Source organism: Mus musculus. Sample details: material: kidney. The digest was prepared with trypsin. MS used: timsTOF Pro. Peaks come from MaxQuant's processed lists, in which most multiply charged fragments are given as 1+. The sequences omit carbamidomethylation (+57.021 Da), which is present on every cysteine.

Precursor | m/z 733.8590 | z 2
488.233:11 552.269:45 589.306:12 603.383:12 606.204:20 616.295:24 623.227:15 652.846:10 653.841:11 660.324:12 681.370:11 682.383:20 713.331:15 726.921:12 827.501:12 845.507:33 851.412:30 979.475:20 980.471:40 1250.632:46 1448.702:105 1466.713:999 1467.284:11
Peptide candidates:
#1 SEGK[hydroxyisobutyryl]QDALEEFK, 0.40
Observed mass: 1465.703 Da
Ion assignments: y4 at 552.269; y7 +DAL at 851.412; y8 +Q at 979.475; y10 +GK[hydroxyisobutyryl] at 1250.632; b4 at 488.233; b5 +Q at 616.295; precursor at 1466.713